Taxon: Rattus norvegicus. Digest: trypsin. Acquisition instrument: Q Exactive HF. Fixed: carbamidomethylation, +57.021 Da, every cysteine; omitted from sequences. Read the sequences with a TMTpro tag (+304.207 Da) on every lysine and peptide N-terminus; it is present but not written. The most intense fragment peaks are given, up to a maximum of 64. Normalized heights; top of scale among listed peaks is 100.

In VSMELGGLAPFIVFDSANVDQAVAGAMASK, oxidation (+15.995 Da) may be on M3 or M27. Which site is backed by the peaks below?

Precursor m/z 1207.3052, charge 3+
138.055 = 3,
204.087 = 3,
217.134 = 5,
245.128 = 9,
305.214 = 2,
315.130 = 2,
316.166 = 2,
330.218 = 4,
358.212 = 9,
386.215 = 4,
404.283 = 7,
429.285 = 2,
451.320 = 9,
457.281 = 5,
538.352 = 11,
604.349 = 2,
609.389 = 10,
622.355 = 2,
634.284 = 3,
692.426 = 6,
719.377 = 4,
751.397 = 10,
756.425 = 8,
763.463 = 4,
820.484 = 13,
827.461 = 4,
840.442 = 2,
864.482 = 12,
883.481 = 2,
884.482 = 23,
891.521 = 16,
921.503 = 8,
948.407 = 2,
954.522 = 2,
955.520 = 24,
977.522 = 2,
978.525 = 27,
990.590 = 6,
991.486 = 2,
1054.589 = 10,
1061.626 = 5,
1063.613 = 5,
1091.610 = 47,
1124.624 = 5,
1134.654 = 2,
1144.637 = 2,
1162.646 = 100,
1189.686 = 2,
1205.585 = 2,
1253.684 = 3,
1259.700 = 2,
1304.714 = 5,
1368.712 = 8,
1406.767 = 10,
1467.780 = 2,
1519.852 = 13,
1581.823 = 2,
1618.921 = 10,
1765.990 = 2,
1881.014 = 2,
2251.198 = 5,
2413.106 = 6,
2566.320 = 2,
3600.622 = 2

The modification resides on M27; written in full, VSMELGGLAPFIVFDSANVDQAVAGAM(+15.99)ASK. Localization to M27 is in line with y(7) at 955.520, b(7) at 978.525 and b(9) at 1162.646; localization to M3 is not.

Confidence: confident, 99%
Annotation: 451.32: y(1), 538.35: y(2), 609.39: y(3), 756.43: y(4), 827.46: y(5), 884.48: y(6), 955.52: y(7), 1054.59: y(8), 1253.68: y(10), 1368.71: y(11), 1467.78: y(12), 1581.82: y(13), 404.28: b(1), 622.36: b(3), 751.40: b(4), 864.48: b(5), 921.50: b(6), 978.53: b(7), 1091.61: b(8), 1162.65: b(9), 1259.70: b(10), 1406.77: b(11), 1519.85: b(12), 1618.92: b(13), 1765.99: b(14), 1881.01: b(15), 2566.32: b(22), 692.43: y(4)-64, 763.46: y(5)-64, 820.48: y(6)-64, 891.52: y(7)-64, 990.59: y(8)-64, 1061.63: y(9)-64, 1189.69: y(10)-64, 1304.71: y(11)-64, 604.35: b(3)-18, 1144.64: b(9)-18, 1063.61: a(8), 1134.65: a(9), 217.13: internal-PF-28, 245.13: internal-PF, 315.13: internal-DQA, 316.17: internal-APF, 358.21: internal-PFI, 457.28: internal-PFIV, 719.38: internal-PFIVFD, 305.21: cleaved tag